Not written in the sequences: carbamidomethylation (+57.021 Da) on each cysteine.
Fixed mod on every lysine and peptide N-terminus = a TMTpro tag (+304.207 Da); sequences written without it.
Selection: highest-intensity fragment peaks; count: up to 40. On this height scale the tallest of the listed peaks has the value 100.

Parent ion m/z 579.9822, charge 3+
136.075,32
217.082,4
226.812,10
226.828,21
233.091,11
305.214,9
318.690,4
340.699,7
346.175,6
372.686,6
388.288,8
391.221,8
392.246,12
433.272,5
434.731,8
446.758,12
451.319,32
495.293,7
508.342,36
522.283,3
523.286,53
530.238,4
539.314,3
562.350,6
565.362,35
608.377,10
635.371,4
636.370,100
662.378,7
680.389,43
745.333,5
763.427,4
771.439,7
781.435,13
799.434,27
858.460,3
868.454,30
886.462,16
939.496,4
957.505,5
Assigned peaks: 451.319: y(1)+ +K, 508.342: y(2)+ +G, 565.362: y(3)+ +G, 680.389: y(4)+ +N[+0.9840], 340.699: y(4)++, 781.435: y(5)+ +T, 391.221: y(5)++, 392.246: b(1)+ +S, 523.286: b(2)+ +M, 636.370: b(3)+ +L, 799.434: b(4)+ +Y, 886.462: b(5)+ +S, 957.505: b(6)+ +A, 662.378: y(4)-H2O+, 763.427: y(5)-H2O+, 868.454: b(5)-H2O+, 495.293: a(2)+, 608.377: a(3)+, 771.439: a(4)+, 217.082: internal TN[+0.9840], 136.075: imm Y, 305.214: intact tag
Best match: SMLYSATN[+0.9840]GGK (near certain, 99%)
Modifications: deamidation on N8 | Calculated mass: 1736.9264 Da | Precursor error: -0.9 ppm | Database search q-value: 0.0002 | Observed mass: 1736.925 Da

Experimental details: The digesting enzyme was trypsin. These spectra were measured on Orbitrap Fusion Lumos.